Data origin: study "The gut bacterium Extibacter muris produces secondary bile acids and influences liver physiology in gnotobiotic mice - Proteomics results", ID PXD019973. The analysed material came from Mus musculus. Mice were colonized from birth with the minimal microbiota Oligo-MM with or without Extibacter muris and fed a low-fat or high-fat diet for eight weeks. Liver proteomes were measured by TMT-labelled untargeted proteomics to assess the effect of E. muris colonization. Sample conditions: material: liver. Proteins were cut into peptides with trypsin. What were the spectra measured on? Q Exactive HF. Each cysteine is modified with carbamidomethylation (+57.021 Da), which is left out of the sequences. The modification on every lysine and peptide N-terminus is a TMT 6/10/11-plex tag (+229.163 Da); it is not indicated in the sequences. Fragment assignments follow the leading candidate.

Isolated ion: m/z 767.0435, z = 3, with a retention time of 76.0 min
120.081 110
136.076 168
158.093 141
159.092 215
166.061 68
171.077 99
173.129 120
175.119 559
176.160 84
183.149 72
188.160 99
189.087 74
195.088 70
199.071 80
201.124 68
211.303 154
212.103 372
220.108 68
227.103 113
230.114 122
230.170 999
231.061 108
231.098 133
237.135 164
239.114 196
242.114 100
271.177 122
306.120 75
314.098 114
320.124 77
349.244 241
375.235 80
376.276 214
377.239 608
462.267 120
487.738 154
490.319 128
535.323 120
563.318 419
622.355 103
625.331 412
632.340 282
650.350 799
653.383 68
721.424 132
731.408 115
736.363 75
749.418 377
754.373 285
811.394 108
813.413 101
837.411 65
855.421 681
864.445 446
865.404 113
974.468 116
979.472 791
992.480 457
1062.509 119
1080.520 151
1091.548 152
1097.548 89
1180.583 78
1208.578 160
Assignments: y1 at 175.12; y3 at 375.24; y4 at 462.27; y5 at 625.33; y6 at 754.37; y7 at 855.42; y8 at 992.48; y9 at 1091.55; b1 at 377.24; b2 at 563.32; b3 at 650.35; b4 at 749.42; b5 at 864.45; b6 at 979.47; b7 at 1080.52; b8 at 1208.58; y1-NH3 at 158.09; y2-NH3 at 271.18; y6-H2O at 736.36; y7-H2O at 837.41; y8-H2O at 974.47; y8-H2O^2 at 487.74; b3-H2O at 632.34; b4-H2O at 731.41; b7-H2O at 1062.51; a1 at 349.24; a2 at 535.32; a3 at 622.36; a4 at 721.42; a8 at 1180.58; int(SL-CO) at 173.13; int(SL) at 201.12; int(TQ-H2O) at 212.10; int(TQ) at 230.11; int(DD) at 231.06; int(TE) at 231.10; int(VH) at 237.14; int(HT) at 239.11; imm F at 120.08; imm Y at 136.08; imm W at 159.09; tag ion at 230.17
Peptide call: FWSVDDTQVHTEYSSLR, very strong
Modifications: only the fixed ones | Intensity explained: 84% | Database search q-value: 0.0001 | Protein's organism: Mus musculus